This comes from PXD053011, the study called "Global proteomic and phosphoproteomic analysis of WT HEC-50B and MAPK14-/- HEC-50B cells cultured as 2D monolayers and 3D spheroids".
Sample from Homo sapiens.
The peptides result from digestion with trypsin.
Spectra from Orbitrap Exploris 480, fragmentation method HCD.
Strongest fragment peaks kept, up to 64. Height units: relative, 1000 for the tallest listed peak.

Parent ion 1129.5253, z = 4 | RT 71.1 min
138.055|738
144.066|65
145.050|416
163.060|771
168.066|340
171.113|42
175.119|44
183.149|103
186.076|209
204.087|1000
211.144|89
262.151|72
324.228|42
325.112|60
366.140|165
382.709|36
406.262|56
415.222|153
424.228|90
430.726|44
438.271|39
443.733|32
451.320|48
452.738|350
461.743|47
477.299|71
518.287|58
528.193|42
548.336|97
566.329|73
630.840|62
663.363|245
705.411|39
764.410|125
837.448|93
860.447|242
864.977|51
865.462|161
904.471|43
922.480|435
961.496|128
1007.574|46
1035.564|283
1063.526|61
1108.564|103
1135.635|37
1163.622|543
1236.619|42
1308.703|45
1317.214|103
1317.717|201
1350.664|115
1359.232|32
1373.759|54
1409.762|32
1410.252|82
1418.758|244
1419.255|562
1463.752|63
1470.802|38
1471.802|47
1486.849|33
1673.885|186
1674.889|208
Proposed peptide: [TMTpro]-TAADTTGLQPILNQFTPANISR with an N-glycan of about 1882 Da, composition not settled - 90%
Peak identities:
175.119	y1
262.151	y2
630.840	y11(2+)
1470.802	y13
406.262	b1
477.299	b2
548.336	b3
663.363	b4
764.410	b5
865.462	b6
922.480	b7
1035.564	b8
1163.622	b9
1373.759	b11
1486.849	b12
904.471	b7-H2O
1007.574	a8
1135.635	a9
138.055	oxonium HexNAc fragment
144.066	oxonium HexNAc fragment
168.066	oxonium HexNAc-2H2O
186.076	oxonium HexNAc-H2O
204.087	oxonium HexNAc
366.140	oxonium HexHexNAc
528.193	oxonium Hex2HexNAc
1317.214	Y0(2+)
1418.758	Y1(2+)
171.113	int. GL
183.149	int. PI-CO
211.144	int. PI
324.228	int. PIL
438.271	int. PILN
566.329	int. PILNQ
1317.717	Y0(2+)+i
1419.255	Y1(2+)+i
1471.802	y13+i